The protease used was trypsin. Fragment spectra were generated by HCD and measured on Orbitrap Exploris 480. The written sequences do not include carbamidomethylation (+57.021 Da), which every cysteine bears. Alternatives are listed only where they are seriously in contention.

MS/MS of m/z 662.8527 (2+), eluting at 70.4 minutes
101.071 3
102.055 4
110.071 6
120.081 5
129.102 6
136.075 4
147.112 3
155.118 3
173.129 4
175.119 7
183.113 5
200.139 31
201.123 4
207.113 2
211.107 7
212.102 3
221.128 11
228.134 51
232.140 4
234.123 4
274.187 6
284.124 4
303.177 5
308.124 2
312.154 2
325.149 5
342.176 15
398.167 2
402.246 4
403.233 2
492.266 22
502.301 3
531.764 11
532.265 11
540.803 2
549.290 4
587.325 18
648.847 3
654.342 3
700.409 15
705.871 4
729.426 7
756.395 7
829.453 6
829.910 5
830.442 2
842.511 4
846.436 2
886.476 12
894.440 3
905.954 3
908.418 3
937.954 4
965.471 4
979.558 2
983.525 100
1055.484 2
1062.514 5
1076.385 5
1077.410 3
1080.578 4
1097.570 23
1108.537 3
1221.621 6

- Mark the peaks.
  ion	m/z
imm(Q)	101.071
imm(E)	102.055
y1	175.119
a2	200.139
b2-NH3	211.107
int NP	212.102
b2	228.134
y2	232.140
int PGE	284.124
y3	303.177
b3-NH3	325.149
b3	342.176
int NPGE	398.167
y4	402.246
y10^2	492.266
y11^2	549.290
y6	587.325
parent-NH3^2	654.342
y7	700.409
y8	829.453
y9	886.476
y10	983.525
y11	1097.570

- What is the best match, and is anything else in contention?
  NLNPGELGQVAGR
Reliability: 99%
Another precursor seems to contribute: LSEM(ox)TNSETHLNIVEVR, 3+, precursor 663.33. Ions: b2 201.123, y2 274.187, y3 403.233, y4 502.301, y6 729.426, y7 842.511